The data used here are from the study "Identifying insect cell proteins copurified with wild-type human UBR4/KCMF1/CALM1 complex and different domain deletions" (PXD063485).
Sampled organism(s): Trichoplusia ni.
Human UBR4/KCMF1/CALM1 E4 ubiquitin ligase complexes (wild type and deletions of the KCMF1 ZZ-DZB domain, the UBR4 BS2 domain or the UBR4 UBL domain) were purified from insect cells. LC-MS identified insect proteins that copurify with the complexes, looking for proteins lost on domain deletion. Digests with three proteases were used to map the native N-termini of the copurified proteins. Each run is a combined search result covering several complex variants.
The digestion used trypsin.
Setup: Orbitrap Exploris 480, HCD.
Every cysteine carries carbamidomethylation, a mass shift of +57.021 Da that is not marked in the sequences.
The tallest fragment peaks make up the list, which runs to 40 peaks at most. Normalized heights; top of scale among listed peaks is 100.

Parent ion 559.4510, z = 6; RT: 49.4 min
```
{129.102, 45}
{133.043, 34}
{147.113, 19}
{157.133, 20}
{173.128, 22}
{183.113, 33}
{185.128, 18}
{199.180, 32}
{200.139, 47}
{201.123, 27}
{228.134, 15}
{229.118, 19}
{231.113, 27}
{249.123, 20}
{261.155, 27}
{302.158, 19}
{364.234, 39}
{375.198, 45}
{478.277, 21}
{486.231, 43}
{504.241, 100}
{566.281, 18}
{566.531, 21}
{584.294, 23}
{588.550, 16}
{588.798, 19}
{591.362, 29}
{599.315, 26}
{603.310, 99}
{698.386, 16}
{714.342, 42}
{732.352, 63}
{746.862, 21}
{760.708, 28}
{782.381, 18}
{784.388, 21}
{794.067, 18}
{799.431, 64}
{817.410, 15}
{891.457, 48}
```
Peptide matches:
1. LIHNLVNDQHTNSDHKPTNTVAAVEVENNK - 0.90
Modifications: none
Molecular formula: C141H227N45O50
Calculated mass: 3350.6603 Da
Precursor mass error: +0.6 ppm
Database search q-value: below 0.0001
Neutral mass: 3350.662 Da
Order taken from the database: L1-H3, V6-T20, V21-A22, A23-V24
Assigned peaks:
147.113,y1
261.155,y2
375.198,y3
504.241,y4
603.310,y5
302.158,y5²⁺
732.352,y6
364.234,b3
478.277,b4
591.362,b5
760.708,b20³⁺
817.410,b22³⁺
129.102,y1-H2O
486.231,y4-H2O
714.342,y6-H2O
584.294,b10-NH3²⁺
199.180,a2
173.128,internal TV-CO
183.113,internal TV-H2O
200.139,internal NL-CO
201.123,internal TV
228.134,internal NL
229.118,internal VE